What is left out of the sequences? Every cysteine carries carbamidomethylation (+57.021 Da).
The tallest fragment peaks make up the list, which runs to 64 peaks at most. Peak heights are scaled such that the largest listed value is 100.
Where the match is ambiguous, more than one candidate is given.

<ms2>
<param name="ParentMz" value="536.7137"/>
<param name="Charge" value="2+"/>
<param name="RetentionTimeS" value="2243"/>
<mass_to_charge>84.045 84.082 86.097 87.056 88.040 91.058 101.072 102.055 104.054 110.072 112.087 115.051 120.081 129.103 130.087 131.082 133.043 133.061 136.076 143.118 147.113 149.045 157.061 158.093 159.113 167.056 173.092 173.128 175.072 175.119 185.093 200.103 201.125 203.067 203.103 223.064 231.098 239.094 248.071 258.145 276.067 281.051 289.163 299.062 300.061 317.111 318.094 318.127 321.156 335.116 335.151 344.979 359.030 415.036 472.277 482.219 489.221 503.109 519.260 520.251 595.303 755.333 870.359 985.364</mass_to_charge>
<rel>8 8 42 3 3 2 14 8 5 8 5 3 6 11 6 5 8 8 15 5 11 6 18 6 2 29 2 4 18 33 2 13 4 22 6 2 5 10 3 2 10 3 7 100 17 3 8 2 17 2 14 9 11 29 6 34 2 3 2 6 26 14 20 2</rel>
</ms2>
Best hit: SDDCLFCR
Confidence: firm, 99%
Modified residues: only the fixed ones | Chemical formula: C42H65N13O16S2 | Calculated mass: 1071.4114 Da | Error: +1.4 ppm | Backbone bonds with an ion: 6 of 7 | Residues whose order the peaks leave open: S1-D2
Fragment assignments: imm(L/I) at 86.097, imm(D) at 88.040, imm(R-NH3) at 112.087, imm(F) at 120.081, imm(C(cam)) at 133.043, y1-NH3+ at 158.093, a2+ at 175.072, y1+ at 175.119, b2+ at 203.067, b3+ at 318.094, y2-NH3+ at 318.127, y2+ at 335.151, y3+ at 482.219, y4+ at 595.303, y5+ at 755.333, y6+ at 870.359

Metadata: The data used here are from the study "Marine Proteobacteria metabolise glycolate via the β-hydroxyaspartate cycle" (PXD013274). Organism of origin: Paracoccus denitrificans PD1222. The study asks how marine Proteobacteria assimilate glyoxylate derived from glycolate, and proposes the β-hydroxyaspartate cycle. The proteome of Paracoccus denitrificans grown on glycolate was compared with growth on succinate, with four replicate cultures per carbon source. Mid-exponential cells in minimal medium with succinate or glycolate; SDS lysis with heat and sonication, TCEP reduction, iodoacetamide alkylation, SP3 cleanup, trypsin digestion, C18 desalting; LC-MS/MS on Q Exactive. Conditions of this sample: strain: PD1222; material: cells; time: mid-exponential phase; extract: SDS lysate, tryptic peptides (SP3). Cleaved with trypsin. The mass spectrometer was Q Exactive.